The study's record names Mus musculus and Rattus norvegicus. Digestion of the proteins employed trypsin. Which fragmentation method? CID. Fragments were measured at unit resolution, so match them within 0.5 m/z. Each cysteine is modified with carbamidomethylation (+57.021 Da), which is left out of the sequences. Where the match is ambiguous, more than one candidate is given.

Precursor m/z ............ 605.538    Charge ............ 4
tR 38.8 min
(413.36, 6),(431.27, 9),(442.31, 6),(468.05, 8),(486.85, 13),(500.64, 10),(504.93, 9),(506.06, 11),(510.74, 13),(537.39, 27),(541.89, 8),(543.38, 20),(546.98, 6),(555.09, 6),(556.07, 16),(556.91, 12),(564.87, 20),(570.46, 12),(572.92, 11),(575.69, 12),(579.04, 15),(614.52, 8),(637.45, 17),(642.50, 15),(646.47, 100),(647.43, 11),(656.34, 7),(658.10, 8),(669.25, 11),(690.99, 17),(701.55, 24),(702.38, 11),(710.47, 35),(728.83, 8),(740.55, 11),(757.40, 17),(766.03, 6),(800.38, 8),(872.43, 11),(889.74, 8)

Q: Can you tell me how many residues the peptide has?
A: A total of 22 residues.

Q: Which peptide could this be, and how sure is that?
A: SLKLTVDDQQAM(+15.99)TGQMAGDHTR, 85%; else SLKLTVDDQQAMTGQM(+15.99)AGDHTR, 10%

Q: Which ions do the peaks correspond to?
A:
646.47	y_12++
710.47	y_13++
537.39	y_10++
543.38	b_5
564.87	b_10++
757.40	b_7
642.50	b_6
486.85	y_9++
740.55	y_20+++ or b_7-NH3
872.43	b_8
889.74	y_16++
614.52	a_6
656.34	y_6
555.09	y_15+++
442.31	b_4
413.36	y_3

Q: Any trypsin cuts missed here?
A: 1 left uncut: after K3.

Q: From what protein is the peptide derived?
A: Neurexin-1 (Nrxn1, Q9CS84, Mus musculus), residues 827 to 848; it is shared, with other genes numbering 2.

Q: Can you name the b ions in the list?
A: b4, b5, b6, b7, b8 and b10.

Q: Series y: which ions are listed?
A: y3, y6, y9, y10, y12, y13, y15 and y16.